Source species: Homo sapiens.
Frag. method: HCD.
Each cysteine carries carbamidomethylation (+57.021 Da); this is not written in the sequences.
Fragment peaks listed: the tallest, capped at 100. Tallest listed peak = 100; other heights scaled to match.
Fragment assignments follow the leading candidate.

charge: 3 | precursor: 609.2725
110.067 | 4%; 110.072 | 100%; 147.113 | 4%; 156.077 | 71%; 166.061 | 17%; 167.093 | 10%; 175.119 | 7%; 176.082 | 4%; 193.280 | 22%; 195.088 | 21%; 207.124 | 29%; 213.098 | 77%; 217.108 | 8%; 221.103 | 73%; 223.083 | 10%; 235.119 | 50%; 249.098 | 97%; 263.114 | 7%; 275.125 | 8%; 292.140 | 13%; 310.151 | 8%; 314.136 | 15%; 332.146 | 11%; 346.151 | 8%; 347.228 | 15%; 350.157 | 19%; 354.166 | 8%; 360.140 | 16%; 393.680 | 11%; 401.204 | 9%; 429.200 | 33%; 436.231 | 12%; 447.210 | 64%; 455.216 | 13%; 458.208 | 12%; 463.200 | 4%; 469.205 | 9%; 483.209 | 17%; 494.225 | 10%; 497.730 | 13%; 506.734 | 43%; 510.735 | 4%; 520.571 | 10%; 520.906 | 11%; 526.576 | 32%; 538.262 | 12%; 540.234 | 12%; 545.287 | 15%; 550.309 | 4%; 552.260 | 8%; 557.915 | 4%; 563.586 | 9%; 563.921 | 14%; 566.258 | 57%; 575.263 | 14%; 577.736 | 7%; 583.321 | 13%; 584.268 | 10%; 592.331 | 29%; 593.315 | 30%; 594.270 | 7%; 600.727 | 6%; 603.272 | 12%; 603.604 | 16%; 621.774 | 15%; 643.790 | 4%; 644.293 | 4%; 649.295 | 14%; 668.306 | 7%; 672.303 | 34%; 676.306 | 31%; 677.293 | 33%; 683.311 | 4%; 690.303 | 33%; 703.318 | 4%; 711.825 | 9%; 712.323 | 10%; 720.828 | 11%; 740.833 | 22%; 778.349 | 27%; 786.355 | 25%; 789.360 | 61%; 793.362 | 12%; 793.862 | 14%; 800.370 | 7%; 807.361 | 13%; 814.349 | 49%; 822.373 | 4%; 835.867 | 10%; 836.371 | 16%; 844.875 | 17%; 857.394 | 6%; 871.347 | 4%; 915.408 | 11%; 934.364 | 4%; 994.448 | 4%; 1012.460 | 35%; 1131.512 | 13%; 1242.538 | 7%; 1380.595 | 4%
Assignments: Imm-H (110.07); b2 (249.10); y2 (213.10); a2 (221.10); y1 (156.08); y4 (447.21); y14++ (789.36); int(PHGHH) (566.26); int(HP) (235.12); b7 (814.35); y9++ (506.73); y9 (1012.46); y12++ (672.30); b6 (677.29); b12++ (690.30); y4-H2O (429.20); y14+++ (526.58); int(HP-CO) (207.12); y7 (778.35); a7 (786.36); y13++ (740.83); y2-H2O (195.09); y3 (350.16); b4 (483.21); precursor-H2O+++ isotope (603.60); b15++ isotope (836.37); b11++ (621.77); y10++ (575.26); a6 (649.30); int(PHG) (292.14); b14++ (807.36); a4 (455.22); y8++ (458.21); b5 (540.23); precursor-H2O+++ (603.27); y8 (915.41); y3-H2O (332.15); y13+++ (494.23); b15++ (835.87); y5 (584.27); int(HGHH) (469.21); int(HH) (275.13); b3 (346.15); b11 (1242.54); y11++ isotope (644.29); y11++ (643.79)
Assignment: (pyro)-QHPHGHHPHGHHPHGH (confidence 0.99)
Mods: cyclisation to pyroglutamate on the N-terminus
Calculated mass: 1824.7955 Da
Intensity explained: 71%
Bond coverage: 13 of 15
Source protein: Histidine-rich glycoprotein (HRG, P04196)
Protein positions: 379-394
Measured neutral mass: 1824.796 Da